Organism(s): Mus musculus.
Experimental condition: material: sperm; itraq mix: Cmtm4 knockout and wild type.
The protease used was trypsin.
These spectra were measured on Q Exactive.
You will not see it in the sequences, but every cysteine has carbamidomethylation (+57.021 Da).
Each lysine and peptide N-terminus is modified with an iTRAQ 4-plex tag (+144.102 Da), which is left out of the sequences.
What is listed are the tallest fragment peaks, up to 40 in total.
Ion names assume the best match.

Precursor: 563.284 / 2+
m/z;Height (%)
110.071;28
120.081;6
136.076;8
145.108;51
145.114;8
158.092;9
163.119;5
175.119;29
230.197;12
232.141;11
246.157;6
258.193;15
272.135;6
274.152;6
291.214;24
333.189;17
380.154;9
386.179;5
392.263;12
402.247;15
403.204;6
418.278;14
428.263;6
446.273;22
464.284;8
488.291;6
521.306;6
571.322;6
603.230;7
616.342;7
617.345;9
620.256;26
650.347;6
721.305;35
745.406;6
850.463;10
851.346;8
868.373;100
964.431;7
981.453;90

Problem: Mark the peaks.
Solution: 175.119 y_1 +R; 403.204 y_4 +GGN; 620.256 y_6 +GC; 721.305 y_7 +T; 868.373 y_8 +F; 258.193 b_1 +I; 158.092 y_1-NH3; 272.135 y_2-NH3; 386.179 y_4-NH3; 603.230 y_6-NH3; 851.346 y_8-NH3; 230.197 a_1; 120.081 imm. F; 145.108 whole tag

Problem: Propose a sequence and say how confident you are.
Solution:
* IFTGCGGNR	99%

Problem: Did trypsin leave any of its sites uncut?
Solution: Zero.